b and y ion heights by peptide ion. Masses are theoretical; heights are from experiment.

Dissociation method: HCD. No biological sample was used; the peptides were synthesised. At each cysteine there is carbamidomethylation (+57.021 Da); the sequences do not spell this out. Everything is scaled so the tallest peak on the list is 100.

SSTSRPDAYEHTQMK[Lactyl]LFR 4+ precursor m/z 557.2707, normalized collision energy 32
175.071 56 b2
175.119 43 y1
318.197 2 y4++
322.187 25 y2
411.183 1 b11+++
435.271 14 y3
447.747 1 y6++
483.220 4 b9++
519.252 8 b5
531.232 9 b14+++
566.800 12 y8++
616.305 14 b6
621.977 4 y14+++
635.388 28 y4
650.988 33 y15+++
684.670 100 y16+++
712.853 5 y10++
713.681 70 y17+++
730.824 6 b13++
731.332 2 b7
748.372 10 y11++
766.428 28 y5
802.369 8 b8
854.412 6 y13++
894.487 45 y6
896.402 4 b15++
932.462 1 y14++
965.432 1 b9
995.534 27 y7
1094.475 2 b10
1132.593 1 y8
1261.636 2 y9

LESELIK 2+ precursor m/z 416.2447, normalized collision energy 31
147.113 100 y1
243.134 21 b2
260.197 37 y2
330.166 35 b3
373.281 17 y3
459.209 55 b4
502.324 30 y4
572.293 35 b5
589.356 29 y5
685.377 4 b6

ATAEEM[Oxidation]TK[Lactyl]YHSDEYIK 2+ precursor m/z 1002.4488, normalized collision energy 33
147.113 100 y1
173.092 50 b2
244.129 22 b3
260.197 50 y2
373.172 16 b4
552.303 45 y4
667.330 19 y5
754.362 71 y6
791.322 21 b13++
891.421 90 y7
1054.484 96 y8
1254.600 47 y9
1355.648 49 y10
1502.683 27 y11

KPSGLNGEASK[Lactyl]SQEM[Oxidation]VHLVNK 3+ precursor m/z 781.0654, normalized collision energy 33
147.113 61 y1
157.097 7 b3++
226.155 52 b2
242.150 20 b5++
261.156 100 y2
305.687 9 y5++
360.224 58 y3
473.308 50 y4
483.293 32 b5
600.806 19 y10++
610.367 71 y5
700.864 7 y11++
709.436 22 y6
744.380 18 y12++
872.930 17 y15++
941.469 63 b10
985.514 40 y8
1113.572 27 y9
1200.604 62 y10
1487.752 9 y12

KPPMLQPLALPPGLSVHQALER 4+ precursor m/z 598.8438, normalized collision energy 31
175.119 20 y1
209.126 1 y3++
226.155 3 b2
304.162 2 y2
308.674 1 y5++
323.208 1 b3
348.199 6 b6++
377.204 4 y6++
396.725 8 b7++
402.891 4 y11+++
417.246 3 y3
435.242 24 y12+++
453.267 1 b8++
488.283 2 y4
488.786 2 b9++
526.796 1 y9++
555.307 8 y10++
566.661 1 y16+++
593.011 2 b17+++
603.833 28 y11++
616.341 5 y5
652.359 100 y12++
695.391 15 b6
708.902 1 y13++
753.400 7 y6
755.424 3 y21+++
792.444 1 b7
852.469 2 y7
905.528 2 b8
913.518 1 y17++
939.501 3 y8
976.565 14 b9
1052.585 2 y9
1089.649 4 b10
1109.606 3 y10
1109.625 3 b21++
1206.659 6 y11
1303.712 1 y12

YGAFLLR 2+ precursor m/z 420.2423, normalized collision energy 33
175.119 54 y1
221.092 41 b2
288.203 12 y2
292.129 8 b3
401.287 24 y3
548.355 31 y4
619.393 36 y5
676.414 100 y6